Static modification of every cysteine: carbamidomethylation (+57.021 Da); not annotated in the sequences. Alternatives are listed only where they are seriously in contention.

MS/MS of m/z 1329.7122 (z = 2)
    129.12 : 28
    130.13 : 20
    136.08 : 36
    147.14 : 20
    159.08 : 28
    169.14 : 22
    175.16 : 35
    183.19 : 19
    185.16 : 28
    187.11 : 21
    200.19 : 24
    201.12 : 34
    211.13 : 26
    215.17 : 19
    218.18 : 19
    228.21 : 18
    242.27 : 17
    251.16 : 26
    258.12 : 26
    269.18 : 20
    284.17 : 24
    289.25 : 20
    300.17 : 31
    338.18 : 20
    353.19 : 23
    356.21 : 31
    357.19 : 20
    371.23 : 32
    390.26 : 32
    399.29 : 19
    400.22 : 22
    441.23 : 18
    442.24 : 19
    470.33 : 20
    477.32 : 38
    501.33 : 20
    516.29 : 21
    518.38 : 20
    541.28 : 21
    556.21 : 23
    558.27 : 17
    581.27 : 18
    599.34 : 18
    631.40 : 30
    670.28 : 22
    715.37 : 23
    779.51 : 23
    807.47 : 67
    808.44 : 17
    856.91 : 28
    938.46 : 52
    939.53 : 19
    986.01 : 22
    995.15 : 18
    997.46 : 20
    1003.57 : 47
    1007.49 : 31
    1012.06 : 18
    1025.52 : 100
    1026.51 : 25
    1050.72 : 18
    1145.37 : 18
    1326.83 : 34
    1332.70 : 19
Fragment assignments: 147.14 -> y1 | 218.18 -> y2 | 289.25 -> y3 | 390.26 -> y4 | 477.32 -> y5 | 1003.57 -> y11 | 1326.83 -> y14 | 995.15 -> y20^2 | 185.16 -> b2 | 300.17 -> b3 | 371.23 -> b4 | 470.33 -> b5 | 541.28 -> b6 | 670.28 -> b7 | 807.47 -> b8 | 938.46 -> b9 | 1025.52 -> b10 | 1332.70 -> b13 | 715.37 -> b14^2 | 129.12 -> y1-18 | 200.19 -> y2-18 | 201.12 -> y2-17 | 353.19 -> b4-18 | 1007.49 -> b10-18 | 442.24 -> a5 | 779.51 -> a8 | 997.46 -> a10 | 808.44 -> b8+i | 939.53 -> b9+i | 1026.51 -> b10+i
Best candidate: LADAVAEHMSPPLPLIGAGELVSTAAK (confidence 99%)
Modifications: none
Elemental formula: C118H196N30O37S
Theoretical neutral mass: 2657.4098 Da
Cleavages seen: 17 of 26
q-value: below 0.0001
Protein: Cystathionine beta-synthase (MSMEG_5270, A0R2X8)
Residues: 401-427
Protein's organism: Mycolicibacterium smegmatis
Precursor neutral mass: 2657.410 Da

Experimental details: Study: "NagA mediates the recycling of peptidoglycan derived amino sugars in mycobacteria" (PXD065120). Derived from Mycolicibacterium smegmatis. Sample conditions: material: whole cells; medium: Middlebrook 7H9; time: mid-exponential phase (OD600 0.8); genotype: wild type. The proteins underwent trypsin digestion. The mass spectrometer used for acquisition was Orbitrap Fusion. Fragment tolerance: 0.5 m/z.